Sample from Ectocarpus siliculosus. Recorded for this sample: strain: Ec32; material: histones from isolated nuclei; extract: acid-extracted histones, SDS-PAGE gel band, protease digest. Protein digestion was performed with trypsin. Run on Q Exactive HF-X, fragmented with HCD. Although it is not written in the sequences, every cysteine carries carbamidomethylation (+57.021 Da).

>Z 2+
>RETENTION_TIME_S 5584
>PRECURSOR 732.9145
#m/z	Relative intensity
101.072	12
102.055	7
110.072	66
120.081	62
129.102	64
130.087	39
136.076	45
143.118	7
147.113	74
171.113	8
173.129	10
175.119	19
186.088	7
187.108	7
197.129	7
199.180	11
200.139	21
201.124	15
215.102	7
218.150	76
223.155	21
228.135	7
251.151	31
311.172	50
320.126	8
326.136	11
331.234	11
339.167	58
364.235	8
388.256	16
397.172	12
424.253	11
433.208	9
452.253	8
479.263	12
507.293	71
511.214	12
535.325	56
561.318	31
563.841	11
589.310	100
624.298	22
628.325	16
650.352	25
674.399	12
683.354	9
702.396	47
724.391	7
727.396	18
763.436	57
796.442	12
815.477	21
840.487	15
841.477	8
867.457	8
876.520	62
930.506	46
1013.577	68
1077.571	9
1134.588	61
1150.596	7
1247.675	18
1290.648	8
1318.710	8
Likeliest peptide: [Gln->pyro-Glu]-QNIIHIIDFGLAK
How sure: 99%
Competing matches: none in contention
Modified residues: cyclisation to pyroglutamate on the N-terminus
Molecular formula: C69H109N17O18
Calculated mass: 1463.8136 Da
Precursor error: +0.5 ppm
Intensity explained: 83%
Backbone bonds with an ion: 10 of 12
Protein match: Casein kinase I (CK, D7FMN1)
Residues: 246-258
Neutral mass: 1463.814 Da
Residues whose order the peaks leave open: Q1-I3
Annotation: 101.072 is Q immonium; 110.072 is H immonium; 120.081 is F immonium; 129.102 is y1-H2O; 130.087 is y1-NH3; 143.118 is GL-CO internal; 147.113 is y1; 171.113 is GL internal; 200.139 is y2-H2O; 201.124 is y2-NH3; 218.150 is y2; 223.155 is IH-CO internal; 228.135 is NI internal; 251.151 is IH internal; 311.172 is a3; 320.126 is DFG internal; 331.234 is y3; 339.167 is b3; 364.235 is IIH internal; 388.256 is y4; 424.253 is a4; 433.208 is IDFG internal; 452.253 is b4; 479.263 is HIID internal; 507.293 is y9^2; 535.325 is y5; 561.318 is a5; 563.841 is y10^2; 589.310 is b5; 650.352 is y6; 674.399 is a6; 702.396 is b6; 763.436 is y7; 815.477 is b7; 876.520 is y8; 930.506 is b8; 1013.577 is y9; 1077.571 is b9; 1134.588 is b10; 1247.675 is b11; 1318.710 is b12